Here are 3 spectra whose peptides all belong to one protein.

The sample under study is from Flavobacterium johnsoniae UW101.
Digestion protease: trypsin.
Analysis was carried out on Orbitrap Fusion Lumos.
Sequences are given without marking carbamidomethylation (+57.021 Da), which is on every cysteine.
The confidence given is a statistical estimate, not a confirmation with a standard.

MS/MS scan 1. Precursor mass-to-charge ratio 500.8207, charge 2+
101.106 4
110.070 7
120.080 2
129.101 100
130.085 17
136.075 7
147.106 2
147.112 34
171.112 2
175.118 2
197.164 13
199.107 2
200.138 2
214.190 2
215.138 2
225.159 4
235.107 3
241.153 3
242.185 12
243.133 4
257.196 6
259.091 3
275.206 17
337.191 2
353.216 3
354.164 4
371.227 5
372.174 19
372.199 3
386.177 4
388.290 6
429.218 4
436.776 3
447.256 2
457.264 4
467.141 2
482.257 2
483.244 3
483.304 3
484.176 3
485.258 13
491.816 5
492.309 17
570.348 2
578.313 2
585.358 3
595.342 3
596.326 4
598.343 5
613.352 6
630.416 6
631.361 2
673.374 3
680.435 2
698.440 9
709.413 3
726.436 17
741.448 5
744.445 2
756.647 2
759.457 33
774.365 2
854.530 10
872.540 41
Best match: KLEELLKK (0.99)
What each peak is: [(101.106, "a1"), (129.101, "y1-H2O"), (130.085, "y1-NH3"), (147.112, "y1"), (214.190, "a2"), (215.138, "internal LE-CO"), (225.159, "b2-NH3"), (242.185, "b2"), (243.133, "internal LE"), (257.196, "y2-H2O"), (259.091, "internal EE"), (275.206, "y2"), (353.216, "b3-H2O"), (354.164, "internal LEE-H2O"), (371.227, "b3"), (372.174, "internal LEE"), (388.290, "y3"), (436.776, "y7^2+"), (482.257, "b4-H2O"), (483.244, "b4-NH3"), (485.258, "internal LEEL"), (491.816, "parent-H2O^2+"), (492.309, "parent-NH3^2+"), (585.358, "a5"), (595.342, "b5-H2O"), (596.326, "b5-NH3"), (613.352, "b5"), (630.416, "y5"), (698.440, "a6"), (709.413, "b6-NH3"), (726.436, "b6"), (741.448, "y6-H2O"), (759.457, "y6"), (854.530, "b7"), (872.540, "y7")]

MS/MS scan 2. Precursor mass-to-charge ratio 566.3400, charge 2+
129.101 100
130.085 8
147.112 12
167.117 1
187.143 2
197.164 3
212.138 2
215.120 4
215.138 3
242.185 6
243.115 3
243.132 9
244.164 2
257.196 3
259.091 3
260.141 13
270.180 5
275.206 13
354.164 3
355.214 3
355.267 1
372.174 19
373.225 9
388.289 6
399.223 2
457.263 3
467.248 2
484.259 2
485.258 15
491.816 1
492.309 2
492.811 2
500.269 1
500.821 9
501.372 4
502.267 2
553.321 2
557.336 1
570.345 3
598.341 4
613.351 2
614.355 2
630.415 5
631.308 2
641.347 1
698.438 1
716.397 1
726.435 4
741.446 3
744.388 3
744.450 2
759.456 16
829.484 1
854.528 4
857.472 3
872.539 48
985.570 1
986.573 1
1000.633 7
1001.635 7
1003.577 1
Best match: MKLEELLKK (0.99)
What each peak is: [(129.101, "y1-H2O"), (130.085, "y1-NH3"), (147.112, "y1"), (215.138, "internal LE-CO"), (242.185, "internal KL"), (243.115, "b2-NH3"), (243.132, "internal LE"), (257.196, "y2-H2O"), (259.091, "internal EE"), (260.141, "b2"), (275.206, "y2"), (354.164, "internal LEE-H2O"), (355.214, "b3-H2O"), (355.267, "internal LLK"), (372.174, "internal LEE"), (373.225, "b3"), (388.289, "y3"), (484.259, "b4-H2O"), (485.258, "internal LEEL"), (491.816, "y8-H2O^2+"), (492.309, "y8-NH3^2+"), (492.811, "y8-NH3^2+ isotope"), (500.269, "internal KLEE"), (500.821, "y8^2+"), (501.372, "y4"), (502.267, "b4"), (557.336, "parent-H2O^2+"), (630.415, "y5"), (631.308, "b5"), (716.397, "a6"), (741.446, "y6-H2O"), (744.388, "b6"), (759.456, "y6"), (829.484, "a7"), (854.528, "y7-H2O"), (857.472, "b7"), (872.539, "y7"), (985.570, "b8"), (986.573, "b8 isotope"), (1000.633, "y8"), (1001.635, "y8 isotope")]

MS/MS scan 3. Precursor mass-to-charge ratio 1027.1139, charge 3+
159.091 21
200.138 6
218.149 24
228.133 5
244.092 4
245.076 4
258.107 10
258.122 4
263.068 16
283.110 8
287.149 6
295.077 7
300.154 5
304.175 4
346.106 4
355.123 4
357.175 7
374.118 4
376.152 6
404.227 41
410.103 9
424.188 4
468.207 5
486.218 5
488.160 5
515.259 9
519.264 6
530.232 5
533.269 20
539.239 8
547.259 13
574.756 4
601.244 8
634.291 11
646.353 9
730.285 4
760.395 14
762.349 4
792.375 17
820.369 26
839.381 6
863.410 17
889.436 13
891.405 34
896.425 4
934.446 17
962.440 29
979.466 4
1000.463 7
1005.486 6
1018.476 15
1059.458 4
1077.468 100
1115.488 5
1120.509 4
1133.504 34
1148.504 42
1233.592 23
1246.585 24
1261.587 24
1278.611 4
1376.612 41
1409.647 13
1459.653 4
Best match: FRNESWAADALDM[Oxidation]M[Oxidation]YLDEENLEWAK (0.99)
What each peak is: [(159.091, "immonium W"), (200.138, "y2-H2O"), (218.149, "y2"), (228.133, "internal NL"), (244.092, "internal NE"), (245.076, "internal DE"), (258.107, "internal AAD"), (258.122, "internal WA"), (263.068, "internal DM[Oxidation]"), (287.149, "b2-NH3"), (295.077, "internal M[Oxidation]M[Oxidation]"), (300.154, "internal DAL"), (304.175, "b2"), (357.175, "internal ENL"), (374.118, "internal DEE"), (376.152, "internal LDM[Oxidation]"), (404.227, "y3"), (410.103, "internal DM[Oxidation]M[Oxidation]"), (424.188, "internal M[Oxidation]YL"), (486.218, "internal EENL"), (488.160, "internal DEEN"), (515.259, "y4-H2O"), (519.264, "a4"), (530.232, "b4-NH3"), (533.269, "y4"), (539.239, "b9^2+"), (547.259, "b4"), (574.756, "b10^2+"), (634.291, "b5"), (646.353, "y5"), (760.395, "y6"), (792.375, "a6"), (820.369, "b6"), (863.410, "a7"), (889.436, "y7"), (891.405, "b7"), (934.446, "a8"), (962.440, "b8"), (1000.463, "y8-H2O"), (1018.476, "y8"), (1059.458, "y17^2+"), (1077.468, "b9"), (1115.488, "y9-H2O"), (1120.509, "a10"), (1133.504, "y9"), (1148.504, "b10"), (1233.592, "a11"), (1246.585, "y10"), (1261.587, "b11"), (1376.612, "b12"), (1409.647, "y11"), (1459.653, "b13-CH4SO")]

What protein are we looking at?
PhnA protein-like protein (Fjoh_4456, A5FBG1).

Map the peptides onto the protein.
MKLEELLKK (1-9), KLEELLKK (2-9), FRNESWAADALDMMYLDEENLEWAK (88-112).

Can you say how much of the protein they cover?
34 of the 192 residues, or 18%.